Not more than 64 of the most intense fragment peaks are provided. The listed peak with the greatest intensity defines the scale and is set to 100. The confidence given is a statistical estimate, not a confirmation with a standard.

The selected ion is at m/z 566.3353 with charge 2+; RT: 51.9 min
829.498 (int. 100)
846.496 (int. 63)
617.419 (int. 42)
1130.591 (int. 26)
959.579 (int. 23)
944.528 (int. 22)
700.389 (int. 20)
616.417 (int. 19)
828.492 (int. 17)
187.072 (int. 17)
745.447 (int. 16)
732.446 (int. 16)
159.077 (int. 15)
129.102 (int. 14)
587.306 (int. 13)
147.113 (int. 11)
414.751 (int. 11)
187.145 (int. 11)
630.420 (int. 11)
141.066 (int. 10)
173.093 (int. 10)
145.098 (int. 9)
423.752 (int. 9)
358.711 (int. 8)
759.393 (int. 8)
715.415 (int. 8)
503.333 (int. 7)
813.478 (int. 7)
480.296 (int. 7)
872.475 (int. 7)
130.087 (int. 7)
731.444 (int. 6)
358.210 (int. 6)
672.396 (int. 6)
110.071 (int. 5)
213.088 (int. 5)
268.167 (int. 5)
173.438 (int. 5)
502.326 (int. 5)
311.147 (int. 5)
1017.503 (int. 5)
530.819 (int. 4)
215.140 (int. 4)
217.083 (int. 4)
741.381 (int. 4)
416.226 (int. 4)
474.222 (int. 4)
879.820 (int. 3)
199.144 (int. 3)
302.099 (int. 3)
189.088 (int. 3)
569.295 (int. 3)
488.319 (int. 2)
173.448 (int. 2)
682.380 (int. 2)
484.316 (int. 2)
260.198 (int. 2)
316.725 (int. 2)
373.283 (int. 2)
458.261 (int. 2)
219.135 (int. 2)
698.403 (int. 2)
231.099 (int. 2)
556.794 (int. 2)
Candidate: ATITDKELLK
Probability correct: 99%
Mods: none
Molecular formula: C50H90N12O17
Share of listed intensity explained: 36%
Bond coverage: 9 of 9
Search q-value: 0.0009
Source protein: Ankyrin repeat and KH domain-containing protein 1 (ANKHD1, Q8IWZ3)
Residues whose order the peaks leave open: none
Explained peaks: 129.102 -> y1-H2O | 130.087 -> y1-NH3 | 145.098 -> a2 | 147.113 -> y1 | 173.093 -> b2 | 260.198 -> y2 | 268.167 -> b3-H2O | 373.283 -> y3 | 423.752 -> y7 2+ | 458.261 -> internal-ITDK | 474.222 -> internal-TDKE | 480.296 -> y8 2+ | 484.316 -> y4-H2O | 502.326 -> y4 | 530.819 -> y9 2+ | 630.420 -> y5 | 741.381 -> b7-H2O | 745.447 -> y6 | 759.393 -> b7 | 828.492 -> y7-H2O | 846.496 -> y7 | 872.475 -> b8 | 959.579 -> y8

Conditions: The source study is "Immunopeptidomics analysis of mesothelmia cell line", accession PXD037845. The sample was prepared from Homo sapiens. A protease was not used on the sample before the peptides were measured. Acquisition instrument: Orbitrap Fusion.